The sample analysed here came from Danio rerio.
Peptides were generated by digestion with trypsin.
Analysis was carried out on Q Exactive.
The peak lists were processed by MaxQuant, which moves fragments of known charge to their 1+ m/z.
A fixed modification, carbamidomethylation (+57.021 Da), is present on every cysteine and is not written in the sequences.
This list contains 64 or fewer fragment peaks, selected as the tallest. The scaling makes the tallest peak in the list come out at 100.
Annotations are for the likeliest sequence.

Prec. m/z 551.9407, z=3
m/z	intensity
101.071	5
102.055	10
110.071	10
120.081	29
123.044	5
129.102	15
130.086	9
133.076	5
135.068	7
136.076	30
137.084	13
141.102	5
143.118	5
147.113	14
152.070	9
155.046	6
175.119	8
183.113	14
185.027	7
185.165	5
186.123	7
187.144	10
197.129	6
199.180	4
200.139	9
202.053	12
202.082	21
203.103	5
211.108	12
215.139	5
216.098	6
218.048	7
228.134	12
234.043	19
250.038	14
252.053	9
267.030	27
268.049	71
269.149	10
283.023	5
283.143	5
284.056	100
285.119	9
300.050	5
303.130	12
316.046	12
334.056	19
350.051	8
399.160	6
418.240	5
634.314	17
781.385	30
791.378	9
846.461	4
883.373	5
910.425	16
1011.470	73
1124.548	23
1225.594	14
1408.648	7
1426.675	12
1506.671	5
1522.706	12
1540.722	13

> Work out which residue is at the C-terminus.
K, that is, lysine.

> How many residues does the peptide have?
14 residues long.

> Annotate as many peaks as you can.
147.11: y1; 418.24: y3; 634.31: y5; 781.39: y6; 910.43: y7; 1011.47: y8; 1124.55: y9; 1225.59: y10; 1426.68: y12; 1540.72: y13; 228.13: b2; 129.10: y1-H2O; 130.09: y1-NH3; 1522.71: y13-H2O; 211.11: b2-NH3; 200.14: a2; 285.12: int(SNT-H2O); 303.13: int(SNT); 102.06: immonium E; 120.08: immonium F

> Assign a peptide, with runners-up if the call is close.
INSNTITEFSERDK, probability 99%

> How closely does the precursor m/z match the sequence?
m/z (calc) = 551.9408; error = -0.2 ppm.

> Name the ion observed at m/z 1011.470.
m/z 1011.470 represents y8, namely the last 8 residues (TEFSERDK), charge 1+.

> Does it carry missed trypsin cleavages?
Yes: after R12 (1 in all).